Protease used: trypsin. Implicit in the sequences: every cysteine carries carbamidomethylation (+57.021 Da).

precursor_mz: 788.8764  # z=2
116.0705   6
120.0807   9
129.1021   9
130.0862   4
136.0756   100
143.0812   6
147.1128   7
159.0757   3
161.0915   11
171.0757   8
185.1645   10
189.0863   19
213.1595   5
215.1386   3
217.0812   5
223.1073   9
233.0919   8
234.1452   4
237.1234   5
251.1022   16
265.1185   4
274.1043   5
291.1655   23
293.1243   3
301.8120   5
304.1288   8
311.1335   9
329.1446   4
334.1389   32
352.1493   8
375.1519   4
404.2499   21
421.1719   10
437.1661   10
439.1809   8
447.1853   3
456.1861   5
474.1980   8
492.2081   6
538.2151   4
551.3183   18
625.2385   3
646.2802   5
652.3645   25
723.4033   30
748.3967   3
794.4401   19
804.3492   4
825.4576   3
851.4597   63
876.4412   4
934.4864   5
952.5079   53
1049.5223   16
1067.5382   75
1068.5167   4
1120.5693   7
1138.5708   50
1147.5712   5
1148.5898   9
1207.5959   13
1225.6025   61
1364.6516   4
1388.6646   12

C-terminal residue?
Lysine [K].

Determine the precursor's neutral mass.
The expression (m/z − 1.00728) × 2 evaluates to 1575.738 Da.

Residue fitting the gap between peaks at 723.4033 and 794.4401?
Subtraction gives 71.0368, which matches the residue mass of alanine (A) (71.0371).

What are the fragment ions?
136.08 (Y immonium) | 1067.54 (y11) | 851.46 (y9) | 1225.60 (y13) | 952.51 (y10) | 1138.57 (y12) | 334.14 (b3-H2O) | 723.40 (y7) | 652.36 (y6) | 291.17 (y3) | 404.25 (y4) | 794.44 (y8) | 189.09 (b2) | 551.32 (y5) | 1049.52 (y11-H2O) | 251.10 (int(YS)) | 1207.60 (y13-H2O) | 1388.66 (y14) | 161.09 (a2) | 421.17 (b4-H2O) | 437.17 (int(YSAD)) | 129.10 (y1-H2O) | 223.11 (int(YS-CO)) | 120.08 (F immonium) | 352.15 (b3) | 439.18 (b4) | 171.08 (b2-H2O) | 233.09 (int(YS-H2O)) | 147.11 (y1) | 1120.57 (y12-H2O) | 143.08 (int(AA)) | 492.21 (b5-H2O) | 217.08 (int(DT)) | 237.12 (int(TY-CO)) | 274.10 (int(SAD)) | 234.15 (y2) | 130.09 (y1-NH3) | 265.12 (int(TY)) | 375.15 (int(SADT)) | 159.08 (int(SA)) | 625.24 (b6)

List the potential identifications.
STYSADTGAATFLGSK, 99%